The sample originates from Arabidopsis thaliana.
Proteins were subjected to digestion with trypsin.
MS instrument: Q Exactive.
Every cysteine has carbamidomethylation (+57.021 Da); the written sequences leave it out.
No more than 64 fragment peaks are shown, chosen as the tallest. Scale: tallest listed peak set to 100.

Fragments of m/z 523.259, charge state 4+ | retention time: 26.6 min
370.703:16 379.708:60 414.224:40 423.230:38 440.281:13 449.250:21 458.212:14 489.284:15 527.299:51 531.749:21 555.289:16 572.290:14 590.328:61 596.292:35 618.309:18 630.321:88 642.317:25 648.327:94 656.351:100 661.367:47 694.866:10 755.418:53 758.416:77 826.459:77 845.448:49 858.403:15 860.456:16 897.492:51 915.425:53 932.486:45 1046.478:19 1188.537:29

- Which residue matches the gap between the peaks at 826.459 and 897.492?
  Peak-to-peak difference 71.033; matches alanine (A), residue mass 71.037.

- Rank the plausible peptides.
  FGVTREEQDMAAVESHKR
Certainty: 0.99

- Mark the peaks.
  - y3, 440.281
- y8(2+), 449.250
- y4, 527.299
- b9(2+), 531.749
- y10(2+), 572.290
- y15(3+), 596.292
- y17(3+), 648.327
- y5, 656.351
- y6, 755.418
- y7, 826.459
- y8, 897.492